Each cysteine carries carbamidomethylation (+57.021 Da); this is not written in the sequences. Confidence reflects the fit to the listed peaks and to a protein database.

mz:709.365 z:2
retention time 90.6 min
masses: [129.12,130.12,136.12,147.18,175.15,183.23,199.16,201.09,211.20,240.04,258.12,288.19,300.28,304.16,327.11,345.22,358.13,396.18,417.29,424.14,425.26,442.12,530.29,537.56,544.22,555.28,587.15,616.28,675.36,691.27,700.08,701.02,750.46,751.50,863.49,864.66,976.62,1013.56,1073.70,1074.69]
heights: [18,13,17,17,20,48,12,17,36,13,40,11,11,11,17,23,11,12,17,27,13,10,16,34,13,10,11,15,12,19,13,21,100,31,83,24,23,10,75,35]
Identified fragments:
750.46 y6
863.49 y7
1073.70 y9
183.23 b2-H2O
258.12 b3
1074.69 y9 isotope
537.56 y9++
751.50 y6 isotope
424.14 b5-H2O
864.66 y7 isotope
345.22 b4
976.62 y8
175.15 y1
136.12 imm(Y)
327.11 b4-H2O
201.09 b2
417.29 y3
530.29 y4
240.04 b3-H2O
675.36 y5-H2O
304.16 y2
555.28 b6
442.12 b5
Peptide matches:
- [+27.9949]-DGGSPILGYIIER, probability 45%
- [+27.9949]-DGGSPIIGYLIER, probability 45%

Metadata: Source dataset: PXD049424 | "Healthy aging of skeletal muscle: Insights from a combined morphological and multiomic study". The specimen is from Homo sapiens. Recorded for this sample: material: skeletal muscle biopsy; clinical group: healthy (no neuromuscular disorder); extract: whole tissue protein lysate, tryptic digest. Digestion of the proteins employed trypsin. MS instrument: Orbitrap Fusion Lumos | fragmentation: HCD. Low-resolution MS/MS; allow 0.5 m/z on fragment masses.